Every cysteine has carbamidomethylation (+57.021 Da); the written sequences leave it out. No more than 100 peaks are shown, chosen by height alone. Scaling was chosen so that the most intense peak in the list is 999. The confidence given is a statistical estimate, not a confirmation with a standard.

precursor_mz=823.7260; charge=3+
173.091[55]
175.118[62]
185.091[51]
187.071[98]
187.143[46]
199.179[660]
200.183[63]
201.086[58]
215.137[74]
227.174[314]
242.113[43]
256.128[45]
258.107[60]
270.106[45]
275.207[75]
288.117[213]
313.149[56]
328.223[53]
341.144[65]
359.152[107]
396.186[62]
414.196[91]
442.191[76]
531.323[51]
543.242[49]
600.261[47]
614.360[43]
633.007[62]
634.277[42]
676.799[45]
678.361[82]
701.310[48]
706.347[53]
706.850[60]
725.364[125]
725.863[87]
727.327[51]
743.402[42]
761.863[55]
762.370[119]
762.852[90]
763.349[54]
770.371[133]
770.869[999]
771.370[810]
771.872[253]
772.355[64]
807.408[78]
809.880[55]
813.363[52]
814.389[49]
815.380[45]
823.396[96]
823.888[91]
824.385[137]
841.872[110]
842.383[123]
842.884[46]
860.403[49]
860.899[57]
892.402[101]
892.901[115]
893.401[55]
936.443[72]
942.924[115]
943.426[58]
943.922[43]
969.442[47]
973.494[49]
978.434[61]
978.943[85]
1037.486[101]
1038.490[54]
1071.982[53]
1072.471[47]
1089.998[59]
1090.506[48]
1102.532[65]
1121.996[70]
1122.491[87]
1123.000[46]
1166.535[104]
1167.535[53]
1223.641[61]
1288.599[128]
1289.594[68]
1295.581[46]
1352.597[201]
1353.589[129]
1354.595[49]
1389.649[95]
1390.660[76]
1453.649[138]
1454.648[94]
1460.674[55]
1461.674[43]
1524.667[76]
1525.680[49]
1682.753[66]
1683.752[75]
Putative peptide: ILTGEATTGTATGEETEEM(ox)QQKK, 0.99
Chemical formula: C100H169N27O43S; Error: -1.1 ppm; Bond coverage: 18 of 22; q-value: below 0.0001; Protein: Band 7 domain-containing protein (PTTT1_LOCUS1349, A0A8J9SD25); Taxon: Phaeodactylum tricornutum
Labelled peaks:
  275.207 y2
  531.323 y4
  678.361 y5
  807.408 y6
  936.443 y7
  1037.486 y8
  1166.535 y9
  1295.581 y10
  1352.597 y11
  676.799 y11^2
  1453.649 y12
  727.327 y12^2
  1524.667 y13
  762.852 y13^2
  813.363 y14^2
  1682.753 y15
  841.872 y15^2
  892.402 y16^2
  942.924 y17^2
  978.434 y18^2
  1121.996 y21^2
  227.174 b2
  328.223 b3
  614.360 y5-64
  743.402 y6-64
  973.494 y8-64
  1102.532 y9-64
  1288.599 y11-64
  1389.649 y12-64
  809.880 y15-64^2
  860.403 y16-64^2
  969.442 y18-18^2
  1089.998 y21-64^2
  199.179 a2
  258.107 internal-GEA
  270.106 internal-TGE-18
  288.117 internal-TGE
  359.152 internal-TGEA
  200.183 a2 isotope
  763.349 y13^2 isotope
  860.899 y16-64^2 isotope
  892.901 y16^2 isotope
  893.401 y16^2 2nd isotope
  943.426 y17^2 isotope
  943.922 y17^2 2nd isotope
  978.943 y18^2 isotope
  1038.490 y8 isotope
  1090.506 y21-64^2 isotope
  1122.491 y21^2 isotope
  1123.000 y21^2 2nd isotope
  1167.535 y9 isotope
  1289.594 y11-64 isotope
  1353.589 y11 isotope
  1354.595 y11 2nd isotope
  1390.660 y12-64 isotope
  1454.648 y12 isotope
  1525.680 y13 isotope
  1683.752 y15 isotope

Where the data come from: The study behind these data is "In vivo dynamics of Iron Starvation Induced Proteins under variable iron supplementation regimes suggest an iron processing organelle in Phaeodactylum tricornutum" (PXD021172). Species of origin: Phaeodactylum tricornutum. Sample conditions: material: cells. Proteins were digested with trypsin. Mass spectrometer: Q Exactive Plus.